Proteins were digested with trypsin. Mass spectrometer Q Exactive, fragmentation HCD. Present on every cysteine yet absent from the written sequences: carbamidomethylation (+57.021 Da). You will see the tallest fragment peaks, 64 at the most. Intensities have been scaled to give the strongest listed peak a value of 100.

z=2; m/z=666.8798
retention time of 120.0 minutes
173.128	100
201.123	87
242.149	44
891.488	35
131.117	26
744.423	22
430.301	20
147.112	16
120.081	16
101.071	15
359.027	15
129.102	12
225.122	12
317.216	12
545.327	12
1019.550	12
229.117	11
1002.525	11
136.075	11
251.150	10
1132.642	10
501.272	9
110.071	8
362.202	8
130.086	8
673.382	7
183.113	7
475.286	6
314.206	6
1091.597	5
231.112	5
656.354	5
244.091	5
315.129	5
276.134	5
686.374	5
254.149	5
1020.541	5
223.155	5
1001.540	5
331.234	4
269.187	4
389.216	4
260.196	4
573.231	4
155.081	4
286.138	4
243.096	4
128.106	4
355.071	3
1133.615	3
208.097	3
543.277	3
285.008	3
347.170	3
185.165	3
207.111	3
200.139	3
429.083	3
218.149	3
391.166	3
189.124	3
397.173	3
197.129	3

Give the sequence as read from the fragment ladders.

The neutral mass is 1331.745 Da for the 2+ precursor at m/z 666.8798.

Stepping through the y ions from the C-terminus, beginning from water plus a proton (19.018):
y1 147.112: +128.094 = K
y2 260.196: +113.084 = L/I
y3 317.216: +57.020 = G
y4 430.301: +113.085 = L/I
y5 545.327: +115.026 = D
y6 673.382: +128.055 = Q
y7 744.423: +71.041 = A
y8 891.488: +147.065 = F
y9 1019.550: +128.062 = Q
Step from the last y ion to MH+: 313.20 = an open gap

b series, N-terminal end first, starting from the mass of a proton (1.007):
b2 201.123: +200.116 = possibly L/I + S, or T + V (order not shown)
b3 314.206: +113.083 = L/I

Result: [gap 200.116]LQFAQDLGLK, incomplete where a mass is shown. Mass does not tell L from I, so L stands for either.

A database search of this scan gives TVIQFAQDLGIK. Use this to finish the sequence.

TV accounts for the 200.116 gap (calc. 200.116).
Total: 1331.745 Da calculated, 1331.745 Da from the precursor.

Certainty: almost certain
Annotated peaks: imm Q at 101.07, imm F at 120.08, y1-H2O at 129.10, y1-NH3 at 130.09, y1 at 147.11, a2 at 173.13, b2-H2O at 183.11, b2 at 201.12, internal DL at 229.12, internal IQ at 242.15, internal QD at 244.09, y2 at 260.20, internal QF at 276.13, internal DLG at 286.14, b3 at 314.21, internal AQD at 315.13, y3 at 317.22, internal QFA at 347.17, internal IQF at 389.22, y4 at 430.30, y9-H2O^2+ at 501.27, y5 at 545.33, y6-NH3 at 656.35, y6 at 673.38, y7 at 744.42, y8 at 891.49, y9-H2O at 1001.54, y9-NH3 at 1002.53, y9 at 1019.55